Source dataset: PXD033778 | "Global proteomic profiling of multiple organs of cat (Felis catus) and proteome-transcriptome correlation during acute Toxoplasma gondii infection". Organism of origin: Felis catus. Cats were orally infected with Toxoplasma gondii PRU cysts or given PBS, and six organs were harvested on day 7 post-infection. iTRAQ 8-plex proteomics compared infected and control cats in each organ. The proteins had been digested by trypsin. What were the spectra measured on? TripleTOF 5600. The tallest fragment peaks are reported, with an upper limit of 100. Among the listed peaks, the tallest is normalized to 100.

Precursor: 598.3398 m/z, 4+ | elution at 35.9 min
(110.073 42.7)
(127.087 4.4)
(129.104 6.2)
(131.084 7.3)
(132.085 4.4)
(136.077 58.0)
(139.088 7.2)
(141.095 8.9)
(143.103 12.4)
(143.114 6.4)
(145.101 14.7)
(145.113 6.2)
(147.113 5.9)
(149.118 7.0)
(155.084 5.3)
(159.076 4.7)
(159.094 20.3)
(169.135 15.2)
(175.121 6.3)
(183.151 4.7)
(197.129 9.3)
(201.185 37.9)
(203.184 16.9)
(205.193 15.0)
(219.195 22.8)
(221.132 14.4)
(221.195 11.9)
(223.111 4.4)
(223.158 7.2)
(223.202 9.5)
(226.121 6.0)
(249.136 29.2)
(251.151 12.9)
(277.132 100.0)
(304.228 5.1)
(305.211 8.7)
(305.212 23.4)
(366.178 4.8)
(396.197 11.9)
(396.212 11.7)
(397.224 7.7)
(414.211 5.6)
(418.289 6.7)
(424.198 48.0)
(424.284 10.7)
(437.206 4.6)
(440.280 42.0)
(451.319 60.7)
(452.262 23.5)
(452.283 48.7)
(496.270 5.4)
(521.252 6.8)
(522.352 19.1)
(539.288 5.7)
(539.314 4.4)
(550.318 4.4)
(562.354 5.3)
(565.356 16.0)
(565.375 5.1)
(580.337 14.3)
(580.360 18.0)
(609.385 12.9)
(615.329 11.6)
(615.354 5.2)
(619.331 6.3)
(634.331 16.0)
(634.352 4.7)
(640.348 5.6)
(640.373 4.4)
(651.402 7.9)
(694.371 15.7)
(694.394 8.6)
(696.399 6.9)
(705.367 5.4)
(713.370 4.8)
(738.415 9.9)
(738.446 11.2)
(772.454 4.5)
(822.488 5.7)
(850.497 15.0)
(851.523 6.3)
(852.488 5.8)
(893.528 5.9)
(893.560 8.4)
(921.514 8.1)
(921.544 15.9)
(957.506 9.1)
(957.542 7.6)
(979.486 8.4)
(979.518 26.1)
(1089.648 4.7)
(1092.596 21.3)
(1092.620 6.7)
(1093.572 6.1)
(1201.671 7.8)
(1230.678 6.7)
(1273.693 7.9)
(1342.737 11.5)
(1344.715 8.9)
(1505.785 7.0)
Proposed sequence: [iTRAQ8plex]-FQNVADLHLYLYSAK[iTRAQ8plex] (very strong)
Modifications: an iTRAQ 8-plex tag on the N-terminus and an iTRAQ 8-plex tag on K15; Molecular formula: C98[13C]14H172N26[15N]2O29; Monoisotopic mass: 2389.3255 Da; Mass error: +1.9 ppm; Intensity explained: 28%; Bonds covered: 12 of 14; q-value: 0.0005
Fragment assignments:
110.073,imm. H
136.077,imm. Y
305.211,intact tag
366.178,internal DLH
414.211,internal HLY
424.284,a1+
451.319,y1+
452.283,b1+
522.352,y2+
580.337,b2+
609.385,y3+
615.329,b8++
694.394,b3+
772.454,y4+
979.518,b6+
1092.596,b7+
1342.737,b9+
1505.785,b10+